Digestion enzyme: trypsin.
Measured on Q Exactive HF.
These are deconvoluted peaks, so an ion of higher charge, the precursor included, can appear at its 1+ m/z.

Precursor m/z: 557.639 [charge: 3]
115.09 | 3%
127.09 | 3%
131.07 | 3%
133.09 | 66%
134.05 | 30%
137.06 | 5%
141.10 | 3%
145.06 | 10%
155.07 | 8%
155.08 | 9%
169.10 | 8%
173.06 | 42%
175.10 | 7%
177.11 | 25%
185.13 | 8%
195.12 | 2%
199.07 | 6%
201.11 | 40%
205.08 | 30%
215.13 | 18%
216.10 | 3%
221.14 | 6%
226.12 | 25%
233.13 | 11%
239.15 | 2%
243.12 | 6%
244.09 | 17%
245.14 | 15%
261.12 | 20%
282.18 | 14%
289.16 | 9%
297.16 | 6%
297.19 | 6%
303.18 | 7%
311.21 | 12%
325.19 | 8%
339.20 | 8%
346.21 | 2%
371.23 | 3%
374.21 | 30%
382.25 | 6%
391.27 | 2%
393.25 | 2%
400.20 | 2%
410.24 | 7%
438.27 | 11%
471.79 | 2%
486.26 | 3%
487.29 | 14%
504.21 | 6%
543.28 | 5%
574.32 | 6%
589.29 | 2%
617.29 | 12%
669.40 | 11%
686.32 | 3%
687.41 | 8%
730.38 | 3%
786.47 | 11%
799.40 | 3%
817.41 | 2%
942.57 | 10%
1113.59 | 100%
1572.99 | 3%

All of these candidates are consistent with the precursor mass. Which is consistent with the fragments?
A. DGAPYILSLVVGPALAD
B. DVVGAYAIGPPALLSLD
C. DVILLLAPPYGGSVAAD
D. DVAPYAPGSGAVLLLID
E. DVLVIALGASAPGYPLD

Selected: A, DGAPYILSLVVGPALAD.

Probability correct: 0.99
Peak annotations: 134.05 = y1+, 145.06 = a2+, 173.06 = b2+, 205.08 = y2+, 216.10 = a3+, 226.12 = int. GAP, 244.09 = b3+, 325.19 = int. VGPA, 339.20 = int. GPAL, 374.21 = int. PYI, 486.26 = y5+, 487.29 = int. PYIL, 504.21 = b5+, 543.28 = y6+, 574.32 = int. PYILS, 617.29 = b6+, 687.41 = int. PYILSL, 730.38 = b7+, 799.40 = b8-H2O+, 817.41 = b8+